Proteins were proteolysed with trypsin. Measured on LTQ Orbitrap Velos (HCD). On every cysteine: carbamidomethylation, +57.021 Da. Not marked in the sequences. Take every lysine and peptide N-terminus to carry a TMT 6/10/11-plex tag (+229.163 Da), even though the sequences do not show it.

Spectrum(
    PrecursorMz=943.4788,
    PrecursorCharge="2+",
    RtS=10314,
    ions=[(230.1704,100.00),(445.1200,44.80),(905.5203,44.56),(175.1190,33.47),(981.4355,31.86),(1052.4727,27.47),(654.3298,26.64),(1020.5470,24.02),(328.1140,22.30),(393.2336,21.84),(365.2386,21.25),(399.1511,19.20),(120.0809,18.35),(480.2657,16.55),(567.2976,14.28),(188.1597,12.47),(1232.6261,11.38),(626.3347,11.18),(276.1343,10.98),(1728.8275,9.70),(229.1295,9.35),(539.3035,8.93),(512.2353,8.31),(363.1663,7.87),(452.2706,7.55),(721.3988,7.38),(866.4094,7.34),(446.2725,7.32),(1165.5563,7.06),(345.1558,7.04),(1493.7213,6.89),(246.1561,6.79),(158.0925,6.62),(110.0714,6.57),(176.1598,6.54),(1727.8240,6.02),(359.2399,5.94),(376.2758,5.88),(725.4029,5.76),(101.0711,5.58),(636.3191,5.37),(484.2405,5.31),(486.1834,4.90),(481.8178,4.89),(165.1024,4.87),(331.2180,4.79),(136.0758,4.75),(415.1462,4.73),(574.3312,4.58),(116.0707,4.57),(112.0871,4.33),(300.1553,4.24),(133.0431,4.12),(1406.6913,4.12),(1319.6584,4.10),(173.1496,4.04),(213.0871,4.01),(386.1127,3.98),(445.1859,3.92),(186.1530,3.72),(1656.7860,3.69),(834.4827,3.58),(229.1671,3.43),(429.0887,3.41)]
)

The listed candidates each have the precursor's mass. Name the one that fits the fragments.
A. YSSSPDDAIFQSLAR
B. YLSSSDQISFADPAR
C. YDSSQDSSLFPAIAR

A. The number of matched b and y ions is 21 for A, 4 for B and 5 for C.

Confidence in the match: 99%
What each peak is: immonium Q (101.0711), immonium R-NH3 (112.0871), immonium F (120.0809), immonium Y (136.0758), y1-NH3 (158.0925), y1 (175.1190), PD internal (213.0871), y2-NH3 (229.1295), cleaved tag (230.1704), y2 (246.1561), FQ internal (276.1343), DAI internal (300.1553), PDD internal (328.1140), FQS-H2O internal (345.1558), y3 (359.2399), FQS internal (363.1663), a1 (365.2386), b1 (393.2336), PDDA internal (399.1511), SPDD internal (415.1462), y4 (446.2725), a2 (452.2706), b2 (480.2657), PDDAI internal (512.2353), a3 (539.3035), b3 (567.2976), y5 (574.3312), a4 (626.3347), b4-H2O (636.3191), b4 (654.3298), y6 (721.3988), y7 (834.4827), b6 (866.4094), y8 (905.5203), b7 (981.4355), y9 (1020.5470), b8 (1052.4727), b9 (1165.5563), y11 (1232.6261), y12 (1319.6584), y13 (1406.6913), y14 (1493.7213)